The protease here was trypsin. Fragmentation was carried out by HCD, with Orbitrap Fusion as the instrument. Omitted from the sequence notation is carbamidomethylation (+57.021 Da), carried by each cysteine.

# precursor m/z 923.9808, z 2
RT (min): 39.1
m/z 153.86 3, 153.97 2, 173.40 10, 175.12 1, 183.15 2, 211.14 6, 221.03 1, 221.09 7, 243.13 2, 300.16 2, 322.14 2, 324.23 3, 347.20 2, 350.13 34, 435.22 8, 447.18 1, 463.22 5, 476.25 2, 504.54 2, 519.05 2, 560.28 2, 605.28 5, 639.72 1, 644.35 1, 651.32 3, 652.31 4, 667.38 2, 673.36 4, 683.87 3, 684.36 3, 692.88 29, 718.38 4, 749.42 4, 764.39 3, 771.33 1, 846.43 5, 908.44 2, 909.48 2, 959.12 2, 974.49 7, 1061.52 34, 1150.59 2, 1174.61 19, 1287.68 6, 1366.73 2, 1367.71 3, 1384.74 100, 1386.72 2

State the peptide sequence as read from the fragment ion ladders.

Precursor neutral mass is 1845.947 Da (m/z 923.9808, charge state 2+).

y ions, from the C-terminus, starting at water plus a proton (19.018):
y1 175.12: +156.10 = R
y3 347.20: +172.08 = a gap (could be A + T, in either order)
y4 476.25: +129.05 = E
y5 605.28: +129.03 = E
y6 718.38: +113.10 = L/I
y7 846.43: +128.05 = Q
y8 974.49: +128.06 = Q
y9 1061.52: +87.03 = S
y10 1174.61: +113.09 = L/I
y11 1287.68: +113.07 = L/I
y12 1384.74: +97.06 = P
Last y ion to whole peptide (MH+): 462.21 = an open gap

The b-ion series, read from the N-terminus, with a start of 1.007 (one proton):
b2 221.09: +220.08 = a gap (could be G + Y, in either order)
b3 350.13: +129.04 = perhaps E
b4 463.22: +113.09 = L/I
b5 560.28: +97.06 = P
b6 673.36: +113.08 = L/I

Sequence with mass gaps: (220.08 Da)(129.04 Da)LPLLSQQLEE(172.08 Da)R. L = Leu or Ile.

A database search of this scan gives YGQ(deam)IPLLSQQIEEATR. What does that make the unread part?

220.08 Da is YG, whose residues add up to 220.085.
129.04 Da is Q(deam), whose residues add up to 129.043.
172.08 Da is AT, whose residues add up to 172.085.
Total: 1845.947 Da calculated, 1845.947 Da from the precursor.

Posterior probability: 99%
Fragment assignments: 1384.74 y12 | 1061.52 y9 | 350.13 b3 | 692.88 y12^2 | 1174.61 y10 | 435.22 a4 | 221.09 b2 | 974.49 y8 | 211.14 IP internal | 1287.68 y11 | 463.22 b4 | 605.28 y5 | 846.43 y7 | 718.38 y6 | 749.42 y13^2 | 673.36 b6 | 1367.71 y12-17 | 324.23 IPL internal | 683.87 y12-18^2 | 684.36 y12-17^2 | 183.15 IP-28 internal | 300.16 GQ(deam)I internal | 322.14 a3 | 1366.73 y12-18 | 560.28 b5 | 476.25 y4 | 347.20 y3 | 243.13 Q(deam)I internal | 667.38 PLLSQQ internal | 644.35 y11^2 | 175.12 y1